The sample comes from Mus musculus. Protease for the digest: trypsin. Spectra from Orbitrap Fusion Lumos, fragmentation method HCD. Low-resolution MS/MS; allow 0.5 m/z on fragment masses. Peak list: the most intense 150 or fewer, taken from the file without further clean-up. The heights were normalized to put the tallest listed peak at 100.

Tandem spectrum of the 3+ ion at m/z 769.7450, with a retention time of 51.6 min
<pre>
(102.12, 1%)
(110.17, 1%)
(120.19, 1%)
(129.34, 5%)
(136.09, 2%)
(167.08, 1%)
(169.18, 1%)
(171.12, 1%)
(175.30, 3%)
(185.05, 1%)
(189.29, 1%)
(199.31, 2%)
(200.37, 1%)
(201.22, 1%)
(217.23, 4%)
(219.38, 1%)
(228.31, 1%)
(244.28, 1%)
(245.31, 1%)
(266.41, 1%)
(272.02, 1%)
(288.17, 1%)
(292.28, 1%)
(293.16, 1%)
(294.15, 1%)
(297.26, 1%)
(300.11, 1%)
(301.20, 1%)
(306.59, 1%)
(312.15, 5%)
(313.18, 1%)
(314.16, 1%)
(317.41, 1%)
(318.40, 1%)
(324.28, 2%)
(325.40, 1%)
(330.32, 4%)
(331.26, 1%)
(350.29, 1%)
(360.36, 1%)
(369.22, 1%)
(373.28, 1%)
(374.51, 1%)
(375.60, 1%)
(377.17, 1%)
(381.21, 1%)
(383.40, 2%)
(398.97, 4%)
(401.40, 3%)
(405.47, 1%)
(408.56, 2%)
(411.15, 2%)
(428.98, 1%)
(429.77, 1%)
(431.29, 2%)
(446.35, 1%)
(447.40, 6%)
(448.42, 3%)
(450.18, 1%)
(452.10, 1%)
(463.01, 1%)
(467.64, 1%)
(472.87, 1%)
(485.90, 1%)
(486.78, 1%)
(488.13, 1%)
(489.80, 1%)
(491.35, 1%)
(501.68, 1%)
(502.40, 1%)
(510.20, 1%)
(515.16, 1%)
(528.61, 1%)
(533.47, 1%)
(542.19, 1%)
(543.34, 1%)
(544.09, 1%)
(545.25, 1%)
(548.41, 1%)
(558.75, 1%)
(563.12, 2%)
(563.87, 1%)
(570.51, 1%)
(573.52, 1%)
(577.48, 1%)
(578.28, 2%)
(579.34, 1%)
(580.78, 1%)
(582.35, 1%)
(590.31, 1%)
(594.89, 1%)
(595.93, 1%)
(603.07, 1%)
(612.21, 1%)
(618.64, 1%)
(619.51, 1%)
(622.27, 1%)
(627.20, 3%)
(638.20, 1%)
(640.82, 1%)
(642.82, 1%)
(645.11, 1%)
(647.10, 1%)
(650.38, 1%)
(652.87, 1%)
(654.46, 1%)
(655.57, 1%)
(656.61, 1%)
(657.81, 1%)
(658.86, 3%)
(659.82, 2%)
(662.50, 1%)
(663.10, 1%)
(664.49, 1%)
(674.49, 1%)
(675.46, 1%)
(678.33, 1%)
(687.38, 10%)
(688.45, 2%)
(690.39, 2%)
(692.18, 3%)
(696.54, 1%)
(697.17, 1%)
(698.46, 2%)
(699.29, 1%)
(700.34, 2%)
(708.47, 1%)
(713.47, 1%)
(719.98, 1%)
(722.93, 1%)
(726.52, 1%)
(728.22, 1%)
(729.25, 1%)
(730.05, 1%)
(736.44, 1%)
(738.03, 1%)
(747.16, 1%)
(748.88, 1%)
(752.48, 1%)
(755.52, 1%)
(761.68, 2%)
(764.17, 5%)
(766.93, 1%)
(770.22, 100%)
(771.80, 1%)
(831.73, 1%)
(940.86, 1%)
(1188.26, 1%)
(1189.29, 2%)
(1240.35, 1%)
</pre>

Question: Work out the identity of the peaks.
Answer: 120.19 immonium F; 136.09 immonium Y; 175.30 y1; 189.29 a2; 217.23 b2; 312.15 b3-H2O; 330.32 b3; 405.47 y3; 533.47 y4; 590.31 y5; 594.89 y10++; 687.38 y6; 688.45 y6 13C; 747.16 b13++; 764.17 p-H2O+++

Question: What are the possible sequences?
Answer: ESLVFAQTDKPIYKPGQMVR (very strong)

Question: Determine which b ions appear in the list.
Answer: b2, b3 and b13.

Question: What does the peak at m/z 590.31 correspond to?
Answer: m/z 590.31 is labelled y5, which refers to the last 5 residues (GQMVR), charge 1+.

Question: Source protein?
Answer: Alpha-2-macroglobulin-P (A2m, Q6GQT1), residues 132 to 151.